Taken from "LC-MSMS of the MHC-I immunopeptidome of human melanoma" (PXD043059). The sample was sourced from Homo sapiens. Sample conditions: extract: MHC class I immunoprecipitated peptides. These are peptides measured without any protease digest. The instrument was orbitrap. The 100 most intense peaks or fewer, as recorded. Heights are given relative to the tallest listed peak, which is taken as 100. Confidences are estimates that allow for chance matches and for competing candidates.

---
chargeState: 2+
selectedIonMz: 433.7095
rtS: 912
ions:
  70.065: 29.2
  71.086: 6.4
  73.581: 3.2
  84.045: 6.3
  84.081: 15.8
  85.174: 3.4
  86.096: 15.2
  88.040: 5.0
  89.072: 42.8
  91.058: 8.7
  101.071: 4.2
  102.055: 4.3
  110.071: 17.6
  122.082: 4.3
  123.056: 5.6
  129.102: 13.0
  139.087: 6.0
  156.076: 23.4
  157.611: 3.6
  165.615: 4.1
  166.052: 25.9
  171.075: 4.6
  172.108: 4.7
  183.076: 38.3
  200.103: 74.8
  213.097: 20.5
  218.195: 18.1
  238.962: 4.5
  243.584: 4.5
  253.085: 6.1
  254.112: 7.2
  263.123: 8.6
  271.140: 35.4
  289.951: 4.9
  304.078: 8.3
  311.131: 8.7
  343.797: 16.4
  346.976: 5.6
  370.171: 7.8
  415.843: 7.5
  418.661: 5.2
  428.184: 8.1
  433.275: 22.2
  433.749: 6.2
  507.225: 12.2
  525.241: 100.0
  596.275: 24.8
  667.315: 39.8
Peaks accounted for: y1 at 156.076, y2 at 213.097, y4 at 428.184, y5 at 525.241, y5^2 at 263.123, y6 at 596.275, y7 at 667.315, b2 at 200.103, b3 at 271.140, y5-18 at 507.225, b2-17 at 183.076, b3-17 at 254.112, a2 at 172.108, internal PSQG at 370.171, immonium P at 70.065, immonium Q-17 at 84.045, immonium Q at 101.071, immonium H at 110.071
Rank 1: AQAAPSQGH (0.99)
Modifications: none; Chemical formula: C35H55N13O13; Precursor mass error: +0.3 ppm; Intensity explained: 61%; Backbone bonds with an ion: 6 of 8; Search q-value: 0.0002; Organism: Homo sapiens